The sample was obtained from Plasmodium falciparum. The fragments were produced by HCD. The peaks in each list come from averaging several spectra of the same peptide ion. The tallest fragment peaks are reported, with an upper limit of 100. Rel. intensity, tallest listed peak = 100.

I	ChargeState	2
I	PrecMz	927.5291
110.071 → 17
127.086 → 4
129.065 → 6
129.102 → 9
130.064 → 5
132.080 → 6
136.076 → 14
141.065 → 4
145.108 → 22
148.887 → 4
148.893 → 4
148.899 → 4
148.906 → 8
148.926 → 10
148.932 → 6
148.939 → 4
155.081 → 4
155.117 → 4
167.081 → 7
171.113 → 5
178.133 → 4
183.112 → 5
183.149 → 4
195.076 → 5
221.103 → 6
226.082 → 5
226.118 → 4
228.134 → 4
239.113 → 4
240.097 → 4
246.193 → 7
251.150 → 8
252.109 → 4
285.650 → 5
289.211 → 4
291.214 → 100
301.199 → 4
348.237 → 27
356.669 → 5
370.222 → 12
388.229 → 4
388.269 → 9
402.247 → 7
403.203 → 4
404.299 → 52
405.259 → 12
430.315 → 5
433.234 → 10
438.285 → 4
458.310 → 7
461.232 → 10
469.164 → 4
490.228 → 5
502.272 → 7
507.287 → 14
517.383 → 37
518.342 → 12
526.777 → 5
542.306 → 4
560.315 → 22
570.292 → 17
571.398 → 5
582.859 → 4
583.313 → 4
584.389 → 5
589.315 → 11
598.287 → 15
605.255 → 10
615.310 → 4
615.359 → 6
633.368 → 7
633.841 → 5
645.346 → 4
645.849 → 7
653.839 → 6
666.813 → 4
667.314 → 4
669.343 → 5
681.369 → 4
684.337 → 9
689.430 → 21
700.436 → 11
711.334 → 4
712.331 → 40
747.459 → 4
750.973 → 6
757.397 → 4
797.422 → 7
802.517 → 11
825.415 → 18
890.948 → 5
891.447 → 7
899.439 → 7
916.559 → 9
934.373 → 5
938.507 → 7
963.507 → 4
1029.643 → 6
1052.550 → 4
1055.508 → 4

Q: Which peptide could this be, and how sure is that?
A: [iTRAQ4plex]-VGC[Carbamidomethyl]HNILNIGDILK[iTRAQ4plex]
Estimated probability: 99%

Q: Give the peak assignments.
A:
291.21 y1
404.30 y2
517.38 y3
689.43 y5
802.52 y6
916.56 y7
1029.64 y8
301.20 b2
461.23 b3
598.29 b4
712.33 b5
825.42 b6
938.51 b7
1052.55 b8
526.78 b8^2
583.31 b9^2
669.34 b11^2
797.42 y13-NH3^2
433.23 a3
570.29 a4
684.34 a5
171.11 int. IG
228.13 int. NI
252.11 int. HN
469.16 int. GC[Carbamidomethyl]HN
110.07 imm. H
145.11 intact tag

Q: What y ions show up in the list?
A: y1, y2, y3, y5, y6, y7 and y8.

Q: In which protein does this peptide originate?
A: Putative histone-lysine N-methyltransferase 1 (SET1, C6KTD2), residues 6337 to 6350.